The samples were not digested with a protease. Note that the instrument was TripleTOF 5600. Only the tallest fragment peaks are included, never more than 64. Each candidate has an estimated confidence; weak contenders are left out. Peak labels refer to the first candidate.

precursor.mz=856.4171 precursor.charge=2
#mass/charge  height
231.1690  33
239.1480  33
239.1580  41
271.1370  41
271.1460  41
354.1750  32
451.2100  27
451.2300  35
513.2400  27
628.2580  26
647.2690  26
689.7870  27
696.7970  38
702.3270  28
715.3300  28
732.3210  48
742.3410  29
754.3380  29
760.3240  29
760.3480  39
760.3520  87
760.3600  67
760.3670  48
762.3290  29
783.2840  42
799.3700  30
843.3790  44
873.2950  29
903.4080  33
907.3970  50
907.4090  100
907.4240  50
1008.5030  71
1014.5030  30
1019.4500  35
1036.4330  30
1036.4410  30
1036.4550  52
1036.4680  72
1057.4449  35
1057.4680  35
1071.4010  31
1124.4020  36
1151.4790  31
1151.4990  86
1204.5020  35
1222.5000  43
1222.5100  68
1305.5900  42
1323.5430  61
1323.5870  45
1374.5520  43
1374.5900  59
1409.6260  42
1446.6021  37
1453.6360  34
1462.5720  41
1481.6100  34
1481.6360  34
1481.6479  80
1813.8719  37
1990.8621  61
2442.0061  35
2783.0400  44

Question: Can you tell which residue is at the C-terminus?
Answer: Valine, V.

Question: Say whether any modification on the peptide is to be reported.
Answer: No modification to report.

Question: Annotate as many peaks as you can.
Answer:
* 231.17 = y2
* 647.27 = b6
* 760.36 = b7
* 907.42 = b8
* 1036.47 = b9
* 1151.50 = b10
* 1222.51 = b11
* 1323.59 = b12
* 1481.65 = b14
* 742.34 = b7-H2O
* 1019.45 = b9-NH3
* 1204.50 = b11-H2O
* 1305.59 = b12-H2O
* 696.80 = b13-H2O²⁺
* 732.32 = b14-H2O²⁺

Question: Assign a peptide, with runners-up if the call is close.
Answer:
* DSSRSNLFEDATSALV: almost certain

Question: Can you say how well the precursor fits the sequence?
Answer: Referenced to the computed m/z of 856.4103, the error is +7.9 ppm.

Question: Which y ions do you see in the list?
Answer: y2.

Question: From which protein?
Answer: UV excision repair protein RAD23 homolog B (RAD23B, P54727), residues 170 to 185.

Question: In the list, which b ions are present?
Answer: b6, b7, b8, b9, b10, b11, b12 and b14.